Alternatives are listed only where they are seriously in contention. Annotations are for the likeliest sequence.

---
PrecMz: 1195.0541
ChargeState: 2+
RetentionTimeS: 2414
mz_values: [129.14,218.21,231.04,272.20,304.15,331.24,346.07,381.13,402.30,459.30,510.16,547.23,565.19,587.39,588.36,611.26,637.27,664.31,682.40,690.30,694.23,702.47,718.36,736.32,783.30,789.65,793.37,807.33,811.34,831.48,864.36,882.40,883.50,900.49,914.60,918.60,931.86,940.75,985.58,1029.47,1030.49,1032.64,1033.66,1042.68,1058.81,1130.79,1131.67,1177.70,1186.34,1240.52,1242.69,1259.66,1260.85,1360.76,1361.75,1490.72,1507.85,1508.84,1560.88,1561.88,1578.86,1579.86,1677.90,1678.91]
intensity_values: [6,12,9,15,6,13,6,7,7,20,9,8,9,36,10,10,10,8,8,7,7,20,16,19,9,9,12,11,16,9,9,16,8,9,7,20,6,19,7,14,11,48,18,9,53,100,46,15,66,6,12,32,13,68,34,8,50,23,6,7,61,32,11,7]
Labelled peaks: 218.21 y(2) +AK; 331.24 y(3) +L; 402.30 y(4) +A; 459.30 y(5) +G; 587.39 y(6) +K; 702.47 y(7) +D; 831.48 y(8) +E; 918.60 y(9) +S; 1032.64 y(10) +N; 1131.67 y(11) +V; 1259.66 y(12) +Q; 1360.76 y(13) +T; 1507.85 y(14) +F; 1578.86 y(15) +A; 1677.90 y(16) +V; 940.75 y(18)++ +TT; 510.16 b(2) +TC[Glutathione]; 611.26 b(3) +T; 811.34 b(5) +TV; 882.40 b(6) +A; 1029.47 b(7) +F; 129.14 y(1)-H2O; 900.49 y(9)-H2O; 1242.69 y(12)-NH3; 1490.72 y(14)-NH3; 1560.88 y(15)-H2O; 1561.88 y(15)-NH3; 694.23 b(4)-H2O; 793.37 b(5)-H2O; 864.36 b(6)-H2O; 1240.52 b(9)-H2O; 985.58 b(16)-H2O++; 783.30 a(5); 1186.34 p-H2O++; 588.36 y(6) iso1; 883.50 b(6) iso1; 1030.49 b(7) iso1; 1033.66 y(10) iso1; 1260.85 y(12) iso1; 1361.75 y(13) iso1; 1508.84 y(14) iso1; 1579.86 y(15) iso1; 1678.91 y(16) iso1
Best candidate: TC[Glutathione]TTVAFTQVNSEDKGALAK (probable)
Formula: C98H161N27O38S2; Mass error: -0.0 ppm; Protein match: Large ribosomal subunit protein eL8 (RPL7A, P62424); Protein positions: 198-217; Precursor neutral mass: 2388.094 Da

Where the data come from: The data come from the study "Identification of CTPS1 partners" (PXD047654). The material is from Homo sapiens. Sample details: strain: HEK293T; material: cells; extract: GFP-Trap immunoprecipitate, on-bead tryptic digest. Digestion enzyme: trypsin. Spectra from Orbitrap Fusion, fragmentation method HCD. Fragments were measured at unit resolution, so match them within 0.5 m/z.